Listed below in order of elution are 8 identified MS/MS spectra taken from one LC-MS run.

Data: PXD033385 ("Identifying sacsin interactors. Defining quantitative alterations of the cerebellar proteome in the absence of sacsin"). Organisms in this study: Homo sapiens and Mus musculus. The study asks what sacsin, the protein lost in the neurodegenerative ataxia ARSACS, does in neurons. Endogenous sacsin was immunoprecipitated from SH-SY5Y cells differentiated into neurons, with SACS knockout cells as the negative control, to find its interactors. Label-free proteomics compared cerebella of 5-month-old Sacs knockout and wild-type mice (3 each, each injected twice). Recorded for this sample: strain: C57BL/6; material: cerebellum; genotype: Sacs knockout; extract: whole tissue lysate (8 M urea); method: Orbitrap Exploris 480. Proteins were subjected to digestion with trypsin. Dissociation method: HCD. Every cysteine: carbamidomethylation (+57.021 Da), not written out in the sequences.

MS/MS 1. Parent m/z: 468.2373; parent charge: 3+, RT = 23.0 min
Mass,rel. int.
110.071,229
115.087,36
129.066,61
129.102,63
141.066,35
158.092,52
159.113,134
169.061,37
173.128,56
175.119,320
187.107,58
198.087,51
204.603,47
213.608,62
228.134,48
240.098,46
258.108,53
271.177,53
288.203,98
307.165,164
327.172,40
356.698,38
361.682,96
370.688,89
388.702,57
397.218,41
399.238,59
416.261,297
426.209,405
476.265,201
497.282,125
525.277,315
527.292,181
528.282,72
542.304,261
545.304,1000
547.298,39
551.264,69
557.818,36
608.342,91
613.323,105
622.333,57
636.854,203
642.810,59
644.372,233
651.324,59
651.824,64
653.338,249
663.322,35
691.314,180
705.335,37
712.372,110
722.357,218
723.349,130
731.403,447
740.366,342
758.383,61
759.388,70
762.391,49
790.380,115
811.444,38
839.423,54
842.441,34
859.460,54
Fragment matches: 175.119 y1+ +R; 288.203 y2+ +I; 476.265 y4+ +GM; 613.323 y5+ +H; 307.165 y5++; 356.698 y6++ +V; 691.314 b6+; 790.380 b7+ +V; 158.092 y1-NH3+; 271.177 y2-NH3+; 663.322 a6+; 762.391 a7+; 110.071 immonium H
Sequence: NRYAGEVHGMIR (prob. 0.90)
Calculated mass: 1401.6936 Da | Bonds covered: 5 of 11
Probably co-isolated: EGTRVQSVEQIR, charge 3, m/z 467.92; its peaks: 416.261 y3+; 545.304 y4+; 644.372 y5+; 731.403 y6+; 758.383 b7+; 859.460 y7+

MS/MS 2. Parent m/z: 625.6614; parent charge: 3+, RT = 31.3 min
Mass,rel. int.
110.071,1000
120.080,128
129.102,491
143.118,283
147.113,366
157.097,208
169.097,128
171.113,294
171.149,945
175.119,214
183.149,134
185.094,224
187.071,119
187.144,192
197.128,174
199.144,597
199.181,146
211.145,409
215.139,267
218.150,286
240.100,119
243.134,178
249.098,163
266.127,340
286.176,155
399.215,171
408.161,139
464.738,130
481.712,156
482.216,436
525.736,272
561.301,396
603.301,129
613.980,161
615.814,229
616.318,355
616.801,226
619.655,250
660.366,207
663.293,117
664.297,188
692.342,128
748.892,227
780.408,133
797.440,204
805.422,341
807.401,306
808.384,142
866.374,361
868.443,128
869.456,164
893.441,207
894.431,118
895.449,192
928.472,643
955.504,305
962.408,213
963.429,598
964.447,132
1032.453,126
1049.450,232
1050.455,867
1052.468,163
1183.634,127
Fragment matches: 147.113 y1+ +K; 660.366 y5+; 797.440 y6+ +H; 399.215 y6++; 955.504 y8+ +SA; 692.342 y12++; 748.892 y13++ +L; 805.422 y14++ +L; 869.456 y15++ +Q; 266.127 b2+ +HQ; 807.401 b7+; 808.384 b14++; 129.102 y1-H2O+; 780.408 y6-NH3+; 249.098 b2-NH3+; 619.655 precursor-H2O+++; 110.071 immonium H
Sequence: HQLLEADISAHEDRLK (prob. 0.99)
Calculated mass: 1873.9646 Da | Bonds covered: 10 of 15

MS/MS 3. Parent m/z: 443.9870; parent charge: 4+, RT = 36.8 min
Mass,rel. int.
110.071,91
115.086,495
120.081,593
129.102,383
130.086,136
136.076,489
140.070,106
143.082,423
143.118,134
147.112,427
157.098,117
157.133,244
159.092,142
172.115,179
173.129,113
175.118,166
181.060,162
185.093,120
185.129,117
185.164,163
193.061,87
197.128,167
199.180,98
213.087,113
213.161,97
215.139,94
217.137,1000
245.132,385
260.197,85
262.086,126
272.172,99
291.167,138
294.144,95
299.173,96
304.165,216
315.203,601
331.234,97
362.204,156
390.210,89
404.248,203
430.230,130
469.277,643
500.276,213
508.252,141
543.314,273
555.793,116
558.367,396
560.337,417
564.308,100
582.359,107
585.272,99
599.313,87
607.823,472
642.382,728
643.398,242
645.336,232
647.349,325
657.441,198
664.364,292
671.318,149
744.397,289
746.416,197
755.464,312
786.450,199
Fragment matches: 175.118 y1+ +R; 362.204 y6++; 500.276 y8++ +LY; 564.308 y9++ +Q; 607.823 y10++ +S; 664.364 y11++ +L; 262.086 b2+ +NM[+15.9949]; 555.793 y9-NH3++; 599.313 y10-NH3++; 110.071 immonium H; 136.076 immonium Y
Sequence: NM[+15.9949]ALLSQLYHSPARR (prob. 0.99)
Calculated mass: 1771.9152 Da | Bonds covered: 7 of 14
Probably co-isolated: MLVIDPAK, charge 2, m/z 443.76; its peaks: 147.112 y1+; 245.132 b2+; 315.203 y3+; 430.230 y4+; 543.314 y5+; 642.382 y6+; 755.464 y7+

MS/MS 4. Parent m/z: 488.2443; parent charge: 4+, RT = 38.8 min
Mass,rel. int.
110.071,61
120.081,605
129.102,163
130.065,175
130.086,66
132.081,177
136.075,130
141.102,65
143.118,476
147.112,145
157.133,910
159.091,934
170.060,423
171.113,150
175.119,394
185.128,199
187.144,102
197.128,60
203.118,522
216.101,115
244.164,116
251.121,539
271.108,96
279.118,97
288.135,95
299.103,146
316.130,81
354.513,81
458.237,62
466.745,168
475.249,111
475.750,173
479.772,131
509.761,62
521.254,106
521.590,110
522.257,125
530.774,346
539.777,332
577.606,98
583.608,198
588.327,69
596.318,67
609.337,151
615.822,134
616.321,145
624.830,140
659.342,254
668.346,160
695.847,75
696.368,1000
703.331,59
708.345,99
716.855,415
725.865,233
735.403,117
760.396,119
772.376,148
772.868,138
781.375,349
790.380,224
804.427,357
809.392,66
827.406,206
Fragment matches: 175.119 y1+ +R; 244.164 y3++ +RR; 475.750 y7++; 539.777 y8++ +Q; 596.318 y9++ +I; 624.830 y10++ +G; 668.346 y11++ +S; 725.865 y12++ +D; 790.380 y13++ +E; 185.128 b2+ +AL; 466.745 y7-H2O++; 530.774 y8-H2O++; 615.822 y10-H2O++; 616.321 y10-NH3++; 659.342 y11-H2O++; 716.855 y12-H2O++; 781.375 y13-H2O++; 157.133 a2+; 143.118 GI-CO internal; 171.113 GI internal; 288.135 WE-CO internal; 316.130 WE internal; 136.075 immonium Y; 159.091 immonium W
Sequence: ALWEDSGIQNAYDRRR (prob. 0.99)
Calculated mass: 1948.9504 Da | Bonds covered: 10 of 15

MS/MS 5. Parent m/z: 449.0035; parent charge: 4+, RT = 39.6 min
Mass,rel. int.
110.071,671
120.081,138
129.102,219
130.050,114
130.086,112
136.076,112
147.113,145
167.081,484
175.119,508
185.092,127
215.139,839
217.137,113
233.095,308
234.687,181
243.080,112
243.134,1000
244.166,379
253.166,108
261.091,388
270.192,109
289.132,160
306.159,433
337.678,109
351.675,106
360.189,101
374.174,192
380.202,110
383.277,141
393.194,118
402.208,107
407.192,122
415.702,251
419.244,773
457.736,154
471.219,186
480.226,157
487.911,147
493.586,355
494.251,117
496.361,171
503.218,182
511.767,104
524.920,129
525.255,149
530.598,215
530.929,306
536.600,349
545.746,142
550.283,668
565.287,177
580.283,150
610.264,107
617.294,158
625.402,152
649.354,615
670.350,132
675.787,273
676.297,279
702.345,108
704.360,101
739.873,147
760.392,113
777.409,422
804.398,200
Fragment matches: 147.113 y1+ +K; 670.350 y6+; 270.192 b2+ +IR; 383.277 b3+ +L; 496.361 b4+ +L; 625.402 b5+ +E; 129.102 y1-H2O+; 130.086 y1-NH3+; 511.767 y9-NH3++; 253.166 b2-NH3+; 110.071 immonium H
Sequence: IRLLEEQLQHEVASK (prob. 0.90)
Calculated mass: 1791.9843 Da | Bonds covered: 6 of 14
Probably co-isolated: LEMEMEAARHEHQVMLMR, charge 5, m/z 449.01; its peaks: 175.119 y1+; 243.134 b2+; 306.159 y2+; 374.174 b3+; 419.244 y3+; 503.218 b4+; 550.283 y4+; 649.354 y5+; 777.409 y6+

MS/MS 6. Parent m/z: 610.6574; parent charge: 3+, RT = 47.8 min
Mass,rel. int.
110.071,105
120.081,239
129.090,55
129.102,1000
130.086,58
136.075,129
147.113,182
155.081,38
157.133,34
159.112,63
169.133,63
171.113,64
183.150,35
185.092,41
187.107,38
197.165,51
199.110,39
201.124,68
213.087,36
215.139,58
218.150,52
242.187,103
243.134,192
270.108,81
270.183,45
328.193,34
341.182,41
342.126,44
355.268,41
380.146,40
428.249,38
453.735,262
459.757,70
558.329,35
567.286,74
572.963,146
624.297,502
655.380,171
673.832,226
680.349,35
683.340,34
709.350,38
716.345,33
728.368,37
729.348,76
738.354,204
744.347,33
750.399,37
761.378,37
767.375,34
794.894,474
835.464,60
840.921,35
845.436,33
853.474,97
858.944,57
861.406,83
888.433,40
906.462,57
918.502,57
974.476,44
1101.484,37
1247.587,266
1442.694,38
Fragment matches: 147.113 y1+ +K; 218.150 y2+ +A; 906.462 y7+; 453.735 y7++; 1247.587 y10+ +PED; 624.297 y10++; 673.832 y11++ +V; 738.354 y12++ +E; 794.894 y13++ +L; 858.944 y14++ +K; 572.963 y14+++; 242.187 b2+ +IK; 355.268 b3+ +L; 129.102 y1-H2O+; 130.086 y1-NH3+; 201.124 y2-NH3+; 729.348 y12-H2O++; 169.133 b3-H2O++; 215.139 LE-CO internal; 243.134 LE internal
Sequence: IKLEVPEDLRQMCAK (prob. 0.99)
Calculated mass: 1828.9539 Da | Bonds covered: 8 of 14

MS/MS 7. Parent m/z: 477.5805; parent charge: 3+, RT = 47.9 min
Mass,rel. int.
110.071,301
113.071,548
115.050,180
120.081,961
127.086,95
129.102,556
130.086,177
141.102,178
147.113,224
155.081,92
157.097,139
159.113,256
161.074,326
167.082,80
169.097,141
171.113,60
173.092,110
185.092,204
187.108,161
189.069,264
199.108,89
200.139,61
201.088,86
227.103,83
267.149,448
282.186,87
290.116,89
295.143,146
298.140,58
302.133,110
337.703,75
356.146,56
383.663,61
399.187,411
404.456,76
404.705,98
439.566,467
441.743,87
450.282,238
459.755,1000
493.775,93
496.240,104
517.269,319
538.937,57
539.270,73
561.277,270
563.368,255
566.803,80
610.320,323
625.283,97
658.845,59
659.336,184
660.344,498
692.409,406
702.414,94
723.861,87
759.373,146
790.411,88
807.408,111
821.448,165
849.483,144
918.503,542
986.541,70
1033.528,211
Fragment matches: 147.113 y1+ +K; 450.282 y3+ +FR; 563.368 y4+ +L; 282.186 y4++; 692.409 y5+ +E; 821.448 y6+ +E; 918.503 y7+ +P; 459.755 y7++; 1033.528 y8+ +D; 517.269 y8++; 566.803 y9++ +V; 610.320 y10++ +S; 658.845 y11++ +P; 439.566 y11+++; 115.050 b2+ +GG; 129.102 y1-H2O+; 130.086 y1-NH3+; 337.703 y5-H2O++; 302.133 SVD internal; 356.146 PEE internal; 399.187 PSVD internal; 496.240 PSVDP internal; 625.283 PSVDPE internal; 120.081 immonium F
Sequence: GGPSVDPEELFRK (prob. 0.99)
Calculated mass: 1429.7201 Da | Bonds covered: 10 of 12

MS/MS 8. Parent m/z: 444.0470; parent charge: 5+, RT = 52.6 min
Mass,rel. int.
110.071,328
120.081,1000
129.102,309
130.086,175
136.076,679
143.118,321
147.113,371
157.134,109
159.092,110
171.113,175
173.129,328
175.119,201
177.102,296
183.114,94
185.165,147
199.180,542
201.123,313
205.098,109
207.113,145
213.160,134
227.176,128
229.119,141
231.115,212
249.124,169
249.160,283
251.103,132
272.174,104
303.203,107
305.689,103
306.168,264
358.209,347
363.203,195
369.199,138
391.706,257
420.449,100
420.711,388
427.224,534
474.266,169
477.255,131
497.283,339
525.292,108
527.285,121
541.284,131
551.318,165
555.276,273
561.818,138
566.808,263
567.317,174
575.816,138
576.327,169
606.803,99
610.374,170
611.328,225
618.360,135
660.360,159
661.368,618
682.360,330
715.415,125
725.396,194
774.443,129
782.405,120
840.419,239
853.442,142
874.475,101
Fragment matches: 147.113 y1+ +K; 303.203 y3+ +GV; 497.283 y5+ +GH; 305.689 y6++ +I; 725.396 y7+ +D; 363.203 y7++; 840.419 y8+ +D; 420.711 y8++; 477.255 y9++ +L; 525.292 b8++; 575.816 b9++ +T; 129.102 y1-H2O+; 130.086 y1-NH3+; 272.174 b4-H2O++; 566.808 b9-H2O++; 249.160 a2+; 110.071 immonium H; 136.076 immonium Y
Sequence: YIRKPIDYTILDDIGHGVK (prob. 0.99)
Calculated mass: 2215.2001 Da | Bonds covered: 9 of 18